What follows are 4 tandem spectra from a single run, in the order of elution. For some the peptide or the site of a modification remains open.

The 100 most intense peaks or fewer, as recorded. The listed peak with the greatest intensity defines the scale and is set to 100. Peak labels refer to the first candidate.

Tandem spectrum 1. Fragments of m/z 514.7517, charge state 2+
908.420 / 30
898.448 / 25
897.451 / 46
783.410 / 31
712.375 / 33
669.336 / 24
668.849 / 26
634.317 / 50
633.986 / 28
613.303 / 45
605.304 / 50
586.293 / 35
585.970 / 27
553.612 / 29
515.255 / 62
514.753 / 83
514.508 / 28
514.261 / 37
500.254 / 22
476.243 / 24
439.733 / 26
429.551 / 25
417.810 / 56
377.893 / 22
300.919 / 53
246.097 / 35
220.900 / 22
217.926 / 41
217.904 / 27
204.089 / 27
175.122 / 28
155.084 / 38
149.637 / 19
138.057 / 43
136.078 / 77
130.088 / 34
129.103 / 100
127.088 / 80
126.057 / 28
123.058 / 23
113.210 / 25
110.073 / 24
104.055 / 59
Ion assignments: 476.243 -> y4, 613.303 -> y5, 712.375 -> y6, 783.410 -> y7, 897.451 -> y8, 246.097 -> b2, 129.103 -> y1-H2O, 130.088 -> y1-NH3, 514.753 -> prec++, 104.055 -> Imm-M, 110.073 -> Imm-H, 515.255 -> prec++ M+1, 898.448 -> y8 M+1
Candidates: {"MNAVHEAEK": "very likely, 95%"}

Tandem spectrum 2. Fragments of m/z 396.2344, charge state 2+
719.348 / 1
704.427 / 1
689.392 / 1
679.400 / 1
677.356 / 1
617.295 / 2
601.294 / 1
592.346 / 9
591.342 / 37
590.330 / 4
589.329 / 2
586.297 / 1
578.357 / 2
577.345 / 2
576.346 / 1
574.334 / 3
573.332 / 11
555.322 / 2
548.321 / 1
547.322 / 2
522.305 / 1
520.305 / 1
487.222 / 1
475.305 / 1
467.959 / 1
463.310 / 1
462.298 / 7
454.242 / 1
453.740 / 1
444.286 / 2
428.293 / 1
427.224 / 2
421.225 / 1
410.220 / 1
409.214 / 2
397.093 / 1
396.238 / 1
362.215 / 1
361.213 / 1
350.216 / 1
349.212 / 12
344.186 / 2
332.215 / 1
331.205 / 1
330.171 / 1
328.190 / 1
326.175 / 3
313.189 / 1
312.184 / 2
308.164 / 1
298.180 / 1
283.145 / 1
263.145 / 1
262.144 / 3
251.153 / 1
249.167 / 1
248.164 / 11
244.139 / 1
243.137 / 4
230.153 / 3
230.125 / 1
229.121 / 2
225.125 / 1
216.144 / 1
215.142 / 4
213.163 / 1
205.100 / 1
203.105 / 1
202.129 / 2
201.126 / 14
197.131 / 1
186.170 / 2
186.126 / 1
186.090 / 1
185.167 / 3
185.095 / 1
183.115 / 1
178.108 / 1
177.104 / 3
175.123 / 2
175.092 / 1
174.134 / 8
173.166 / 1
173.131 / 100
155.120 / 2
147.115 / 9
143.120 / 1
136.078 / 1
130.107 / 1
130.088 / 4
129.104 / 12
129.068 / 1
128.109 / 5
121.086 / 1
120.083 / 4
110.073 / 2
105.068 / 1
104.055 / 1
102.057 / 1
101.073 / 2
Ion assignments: 147.115 -> y1, 248.164 -> y2, 349.212 -> y3, 462.298 -> y4, 591.342 -> y5, 704.427 -> y6, 201.126 -> b2, 330.171 -> b3, 129.104 -> y1-H2O, 130.088 -> y1-NH3, 230.153 -> y2-H2O, 331.205 -> y3-H2O, 444.286 -> y4-H2O, 573.332 -> y5-H2O, 183.115 -> b2-H2O, 173.131 -> a2, 185.095 -> int TT-H2O, 197.131 -> int LT-H2O, 203.105 -> int TT, 215.142 -> int LT, 225.125 -> int IE-H2O, 243.137 -> int IE, 326.175 -> int ELT-H2O, 344.186 -> int ELT, 102.057 -> Imm-E, 130.107 -> y1-H2O M+1, 174.134 -> a2 M+1, 202.129 -> b2 M+1, 216.144 -> int LT M+1, 244.139 -> int IE M+1, 249.167 -> y2 M+1, 350.216 -> y3 M+1, 574.334 -> y5-H2O M+1, 592.346 -> y5 M+1
Candidates: {"SIELTTK": "very likely, 95%"}

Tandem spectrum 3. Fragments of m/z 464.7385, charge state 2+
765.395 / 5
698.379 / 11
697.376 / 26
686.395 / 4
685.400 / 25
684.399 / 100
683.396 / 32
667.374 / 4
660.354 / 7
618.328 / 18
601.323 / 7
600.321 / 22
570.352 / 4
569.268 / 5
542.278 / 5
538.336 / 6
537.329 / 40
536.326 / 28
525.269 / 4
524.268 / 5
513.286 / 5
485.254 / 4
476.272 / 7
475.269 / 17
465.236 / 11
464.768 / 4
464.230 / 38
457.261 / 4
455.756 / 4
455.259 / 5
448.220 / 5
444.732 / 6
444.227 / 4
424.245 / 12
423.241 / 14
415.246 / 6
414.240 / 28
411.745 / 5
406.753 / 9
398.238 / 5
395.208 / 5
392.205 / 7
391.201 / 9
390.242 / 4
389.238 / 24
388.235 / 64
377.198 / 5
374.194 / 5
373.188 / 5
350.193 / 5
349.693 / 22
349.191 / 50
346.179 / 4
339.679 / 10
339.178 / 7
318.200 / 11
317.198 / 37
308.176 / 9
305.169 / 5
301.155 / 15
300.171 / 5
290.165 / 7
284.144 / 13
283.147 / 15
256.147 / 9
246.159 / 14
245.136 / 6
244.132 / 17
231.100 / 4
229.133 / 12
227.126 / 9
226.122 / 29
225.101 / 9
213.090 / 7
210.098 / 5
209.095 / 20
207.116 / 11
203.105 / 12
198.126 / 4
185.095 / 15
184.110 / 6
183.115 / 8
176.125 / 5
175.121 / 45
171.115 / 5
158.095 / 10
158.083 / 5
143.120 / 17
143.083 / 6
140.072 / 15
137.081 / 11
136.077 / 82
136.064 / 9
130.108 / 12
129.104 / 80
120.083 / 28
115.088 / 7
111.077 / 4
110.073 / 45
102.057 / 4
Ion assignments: 175.121 -> y1, 391.201 -> y3, 448.220 -> y4, 618.328 -> y6, 765.395 -> y7, 158.095 -> y1-NH3, 373.188 -> y3-H2O, 600.321 -> y6-H2O, 301.155 -> y6-NH3++, 283.147 -> a2, 102.057 -> Imm-E, 120.083 -> Imm-F, 136.077 -> Imm-Y, 137.081 -> Imm-Y M+1, 176.125 -> y1 M+1, 601.323 -> y6-H2O M+1
Candidates: {"YFGIGESR": "toss-up, 45%", "FYGIGESR": "long shot, 10%", "EDFITFR isolated at M+1": "long shot, 5%"}
More than one peptide fits the precursor and some of the fragments.

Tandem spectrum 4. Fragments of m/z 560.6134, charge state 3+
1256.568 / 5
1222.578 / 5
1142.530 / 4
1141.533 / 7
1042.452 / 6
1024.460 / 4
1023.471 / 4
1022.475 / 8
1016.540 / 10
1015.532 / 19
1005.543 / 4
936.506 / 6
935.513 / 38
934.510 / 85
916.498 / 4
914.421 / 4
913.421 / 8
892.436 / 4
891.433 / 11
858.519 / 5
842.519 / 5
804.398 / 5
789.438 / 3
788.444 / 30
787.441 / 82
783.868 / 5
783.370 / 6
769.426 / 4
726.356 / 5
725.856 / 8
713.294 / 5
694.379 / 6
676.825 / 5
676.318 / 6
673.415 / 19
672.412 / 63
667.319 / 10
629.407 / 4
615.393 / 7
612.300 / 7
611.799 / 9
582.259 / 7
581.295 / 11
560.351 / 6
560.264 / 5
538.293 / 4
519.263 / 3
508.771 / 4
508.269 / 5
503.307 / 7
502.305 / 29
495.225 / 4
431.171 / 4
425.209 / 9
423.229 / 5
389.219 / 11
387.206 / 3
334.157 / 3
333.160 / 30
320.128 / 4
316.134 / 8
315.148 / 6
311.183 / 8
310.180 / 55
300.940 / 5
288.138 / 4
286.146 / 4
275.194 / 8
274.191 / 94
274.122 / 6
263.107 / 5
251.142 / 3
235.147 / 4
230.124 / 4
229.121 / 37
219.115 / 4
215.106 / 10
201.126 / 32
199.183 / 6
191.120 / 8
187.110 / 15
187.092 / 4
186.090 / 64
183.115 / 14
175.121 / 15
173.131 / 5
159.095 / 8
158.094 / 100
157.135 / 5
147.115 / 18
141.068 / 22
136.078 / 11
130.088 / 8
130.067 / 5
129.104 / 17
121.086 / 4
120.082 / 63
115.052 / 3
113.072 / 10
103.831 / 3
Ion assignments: none made
Candidates: no peptide assigned

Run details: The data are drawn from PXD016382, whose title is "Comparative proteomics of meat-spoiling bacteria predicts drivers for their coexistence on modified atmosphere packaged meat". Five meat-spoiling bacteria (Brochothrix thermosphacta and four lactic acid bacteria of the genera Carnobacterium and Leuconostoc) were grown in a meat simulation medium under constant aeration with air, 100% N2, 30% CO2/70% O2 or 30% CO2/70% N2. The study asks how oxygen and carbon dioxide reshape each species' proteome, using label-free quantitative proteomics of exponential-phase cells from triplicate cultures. The sample: material: bacterial cells; medium: meat simulation medium; time: exponential growth phase. Enzymatic digestion was performed using trypsin. Spectra from Q Exactive HF-X, fragmentation method HCD.